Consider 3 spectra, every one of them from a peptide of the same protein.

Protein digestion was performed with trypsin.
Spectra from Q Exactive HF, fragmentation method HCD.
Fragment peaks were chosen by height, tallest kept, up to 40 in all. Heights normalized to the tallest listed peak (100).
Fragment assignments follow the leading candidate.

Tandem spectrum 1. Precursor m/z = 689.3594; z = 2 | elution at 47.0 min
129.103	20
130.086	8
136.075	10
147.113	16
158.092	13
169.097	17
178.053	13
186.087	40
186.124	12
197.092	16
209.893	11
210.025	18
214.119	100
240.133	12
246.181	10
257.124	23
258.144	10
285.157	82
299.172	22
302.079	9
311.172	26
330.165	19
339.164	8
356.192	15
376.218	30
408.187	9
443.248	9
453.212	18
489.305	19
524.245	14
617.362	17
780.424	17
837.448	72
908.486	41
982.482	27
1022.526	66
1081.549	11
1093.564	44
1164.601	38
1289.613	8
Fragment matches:
147.113	y1 +K
376.218	y3 +TQ
489.305	y4 +L
617.362	y5 +Q
780.424	y6 +Y
837.448	y7 +G
908.486	y8 +A
1022.526	y9 +N
1093.564	y10 +A
1164.601	y11 +A
214.119	b2 +VN
285.157	b3 +A
356.192	b4 +A
129.103	y1-18
130.086	y1-17
258.144	y2-17
197.092	b2-17
339.164	b4-17
453.212	b5-17
524.245	b6-17
186.124	a2
158.092	internal NA-28
186.087	internal NA
257.124	internal NAA
136.075	Imm-Y
Candidate: VNAANAGYQLTQK - 0.99

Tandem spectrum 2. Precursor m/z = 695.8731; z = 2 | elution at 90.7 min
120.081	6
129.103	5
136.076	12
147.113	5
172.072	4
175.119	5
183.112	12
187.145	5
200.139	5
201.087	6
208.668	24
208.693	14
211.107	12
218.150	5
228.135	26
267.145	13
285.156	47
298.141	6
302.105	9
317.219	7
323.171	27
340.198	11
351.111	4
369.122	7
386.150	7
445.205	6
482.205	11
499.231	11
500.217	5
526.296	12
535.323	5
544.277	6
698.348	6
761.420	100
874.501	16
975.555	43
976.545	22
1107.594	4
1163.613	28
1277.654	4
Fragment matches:
147.113	y1 +K
218.150	y2 +A
317.219	y3 +V
535.323	y5 +AF
761.420	y7 +PE
874.501	y8 +L
975.555	y9 +T
1163.613	y11 +GM
1277.654	y12 +N
228.135	b2 +IN
285.156	b3 +G
129.103	y1-18
211.107	b2-17
267.145	b3-18
499.231	b5-18
500.217	b5-17
200.139	a2
172.072	internal NG
201.087	internal EA
298.141	internal PEA
445.205	internal PEAF
544.277	internal PEAFV
120.081	Imm-F
Candidate: INGMTLPEAFVAK - 0.99

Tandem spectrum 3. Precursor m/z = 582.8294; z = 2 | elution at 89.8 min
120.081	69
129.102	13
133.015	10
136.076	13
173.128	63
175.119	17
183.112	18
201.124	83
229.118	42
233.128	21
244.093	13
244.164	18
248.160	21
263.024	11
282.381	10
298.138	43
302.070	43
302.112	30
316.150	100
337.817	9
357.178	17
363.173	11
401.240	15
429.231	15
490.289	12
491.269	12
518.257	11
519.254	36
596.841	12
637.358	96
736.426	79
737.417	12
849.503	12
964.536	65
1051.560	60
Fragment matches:
248.160	y2 +TK
490.289	y4 +LE
637.358	y5 +F
736.426	y6 +V
849.503	y7 +L
964.536	y8 +D
1051.560	y9 +S
201.124	b2 +LS
316.150	b3 +D
429.231	b4 +L
129.102	y1-18
183.112	b2-18
298.138	b3-18
173.128	a2
401.240	a4
229.118	internal DL
120.081	Imm-F
Candidate: LSDLVFLETK - 0.99

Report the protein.
Lipoprotein (BSQ49_05695, A0A3S6QP14, Liquorilactobacillus hordei).

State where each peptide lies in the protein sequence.
LSDLVFLETK (143-152), INGMTLPEAFVAK (153-165), VNAANAGYQLTQK (269-281).

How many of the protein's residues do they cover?
Sequence coverage: 36/380 residues, 9%.